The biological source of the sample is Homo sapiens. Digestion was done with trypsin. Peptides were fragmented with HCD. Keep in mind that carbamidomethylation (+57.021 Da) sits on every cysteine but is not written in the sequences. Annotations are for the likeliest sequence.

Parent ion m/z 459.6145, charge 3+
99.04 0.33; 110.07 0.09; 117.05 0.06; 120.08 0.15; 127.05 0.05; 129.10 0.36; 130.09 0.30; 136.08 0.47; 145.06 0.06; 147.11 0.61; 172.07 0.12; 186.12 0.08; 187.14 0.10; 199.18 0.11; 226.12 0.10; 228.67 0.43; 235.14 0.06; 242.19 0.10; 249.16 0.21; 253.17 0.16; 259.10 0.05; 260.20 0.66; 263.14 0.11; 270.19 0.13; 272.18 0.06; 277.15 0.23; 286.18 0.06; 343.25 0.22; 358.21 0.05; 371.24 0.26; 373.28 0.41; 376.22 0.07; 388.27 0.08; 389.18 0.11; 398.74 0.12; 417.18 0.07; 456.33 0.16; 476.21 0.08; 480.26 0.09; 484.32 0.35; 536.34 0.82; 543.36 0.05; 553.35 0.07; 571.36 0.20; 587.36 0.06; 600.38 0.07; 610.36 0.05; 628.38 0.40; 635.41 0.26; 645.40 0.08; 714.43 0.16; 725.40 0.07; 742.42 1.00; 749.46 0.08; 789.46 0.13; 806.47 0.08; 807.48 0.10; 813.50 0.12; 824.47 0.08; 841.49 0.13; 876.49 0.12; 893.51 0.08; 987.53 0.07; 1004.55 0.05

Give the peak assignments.
y1 +K 147.11 | y2 +L 260.20 | y3 +I 373.28 | y3++ 187.14 | y4 +Y 536.34 | y5 +V 635.41 | y6 +N 749.46 | y7 +G 806.47 | y8 +S 893.51 | b2 +LR 270.19 | b3 +T 371.24 | b3++ 186.12 | b4 +I 484.32 | b5 +S 571.36 | b5++ 286.18 | b6 +G 628.38 | b7 +N 742.42 | b8 +V 841.49 | b9 +Y 1004.55 | y1-H2O 129.10 | y1-NH3 130.09 | y2-H2O 242.19 | y7-NH3 789.46 | y8-NH3 876.49 | b2-NH3 253.17 | b5-H2O 553.35 | b6-H2O 610.36 | b7-NH3 725.40 | b8-NH3 824.47 | b9-NH3 987.53 | a3 343.25 | a4 456.33 | a5 543.36 | a6 600.38 | a7 714.43 | a8 813.50 | internal-SG-H2O 127.05 | internal-SG 145.06 | internal-GN 172.07 | internal-VY-CO 235.14 | internal-YI-CO 249.16 | internal-SGN 259.10 | internal-VY 263.14 | internal-YI 277.15 | internal-VYI 376.22 | immonium Y 136.08

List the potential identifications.
LRTISGNVYILK
How sure: confident

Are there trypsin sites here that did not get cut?
Number missed: 1, directly after R2.

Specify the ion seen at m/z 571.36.
It is b5 at m/z 571.36: the first 5 residues (LRTIS), charge 1+.

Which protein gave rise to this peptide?
Mis18-binding protein 1 (MIS18BP1, Q6P0N0), residues 427 to 438.

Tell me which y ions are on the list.
y1, y2, y3, y4, y5, y6, y7 and y8.